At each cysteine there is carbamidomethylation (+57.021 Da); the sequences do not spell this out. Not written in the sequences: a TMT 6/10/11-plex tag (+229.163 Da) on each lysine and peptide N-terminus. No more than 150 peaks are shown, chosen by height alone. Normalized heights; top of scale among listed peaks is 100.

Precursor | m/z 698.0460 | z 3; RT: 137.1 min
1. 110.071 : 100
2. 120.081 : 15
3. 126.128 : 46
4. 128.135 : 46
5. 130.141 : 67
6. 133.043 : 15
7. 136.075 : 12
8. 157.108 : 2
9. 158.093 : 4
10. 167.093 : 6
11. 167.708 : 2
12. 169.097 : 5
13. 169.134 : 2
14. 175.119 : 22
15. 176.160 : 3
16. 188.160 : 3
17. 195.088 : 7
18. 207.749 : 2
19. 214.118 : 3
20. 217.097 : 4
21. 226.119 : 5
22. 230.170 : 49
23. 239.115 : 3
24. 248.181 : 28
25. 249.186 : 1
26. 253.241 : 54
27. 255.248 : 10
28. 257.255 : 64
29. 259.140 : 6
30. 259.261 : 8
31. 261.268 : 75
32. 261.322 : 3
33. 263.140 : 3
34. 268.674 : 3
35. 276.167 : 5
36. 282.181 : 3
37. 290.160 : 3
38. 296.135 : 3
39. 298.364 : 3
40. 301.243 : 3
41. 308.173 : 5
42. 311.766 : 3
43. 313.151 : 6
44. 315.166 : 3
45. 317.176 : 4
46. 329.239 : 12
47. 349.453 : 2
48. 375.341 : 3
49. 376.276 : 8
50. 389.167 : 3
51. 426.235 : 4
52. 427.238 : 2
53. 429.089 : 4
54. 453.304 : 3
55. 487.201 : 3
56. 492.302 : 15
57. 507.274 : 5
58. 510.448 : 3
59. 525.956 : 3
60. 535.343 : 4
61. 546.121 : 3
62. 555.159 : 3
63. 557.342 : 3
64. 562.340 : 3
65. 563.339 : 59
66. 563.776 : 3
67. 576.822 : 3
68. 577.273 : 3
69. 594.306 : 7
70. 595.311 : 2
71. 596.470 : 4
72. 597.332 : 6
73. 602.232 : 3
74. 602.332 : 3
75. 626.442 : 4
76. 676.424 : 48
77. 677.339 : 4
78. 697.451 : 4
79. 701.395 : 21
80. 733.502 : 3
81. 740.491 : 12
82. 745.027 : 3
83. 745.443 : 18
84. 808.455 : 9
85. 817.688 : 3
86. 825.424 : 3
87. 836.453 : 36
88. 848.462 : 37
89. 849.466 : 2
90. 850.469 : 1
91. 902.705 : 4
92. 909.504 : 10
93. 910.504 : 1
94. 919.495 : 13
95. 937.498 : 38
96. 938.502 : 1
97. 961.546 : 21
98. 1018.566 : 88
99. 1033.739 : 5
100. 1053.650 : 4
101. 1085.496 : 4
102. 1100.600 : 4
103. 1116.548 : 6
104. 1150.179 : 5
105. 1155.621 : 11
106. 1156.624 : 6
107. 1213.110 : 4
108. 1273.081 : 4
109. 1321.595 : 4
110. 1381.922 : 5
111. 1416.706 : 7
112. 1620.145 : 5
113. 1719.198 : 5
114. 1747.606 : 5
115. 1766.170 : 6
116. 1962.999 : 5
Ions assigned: 175.119: y1, 276.167: y2, 557.342: y5, 701.395: y7, 848.462: y8, 961.546: y9, 1018.566: y10, 1155.621: y11, 1416.706: y13, 329.239: b1, 492.302: b2, 563.339: b3, 676.424: b4, 836.453: b5, 937.498: b6, 157.108: y1-H2O, 158.093: y1-NH3, 259.140: y2-NH3, 597.332: y6-NH3, 919.495: b6-H2O, 301.243: a1, 535.343: a3, 808.455: a5, 909.504: a6, 167.093: internal HG-CO, 169.097: internal PA, 195.088: internal HG, 226.119: internal GPA, 239.115: internal TH, 282.181: internal PAI, 296.135: internal THG, 308.173: internal HGI, 313.151: internal SGPA, 110.071: Imm-H, 120.081: Imm-F, 133.043: Imm-C(cam), 136.075: Imm-Y, 230.170: cleaved tag, 126.128: tag reporter, 128.135: tag reporter, 130.141: tag reporter, 849.466: y8+i, 850.469: y8+2i, 910.504: a6+i, 938.502: b6+i, 1156.624: y11+i
Candidates:
#1 VYAICTHGIFSGPAITR, secure, 99%
Error: +1.1 ppm | Bond coverage: 13 of 16 | Protein match: ribose-phosphate diphosphokinase (MGAL_10B054929, A0A8B6BMP0) | Location: 263-279 | Species: Mytilus galloprovincialis | Observed mass: 2091.116 Da

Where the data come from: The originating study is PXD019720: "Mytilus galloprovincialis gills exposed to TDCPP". The analysed material came from Mytilus galloprovincialis. Sample details: run type: fraction series; material: gills; mixed conditions: control, solvent control (acetone) and TDCPP 10 µg/L at 7 and 28 days; extract: high pH reversed-phase peptide fraction; fraction: fraction 8. The proteins were cleaved with trypsin. The mass spectrometer was LTQ Orbitrap Elite.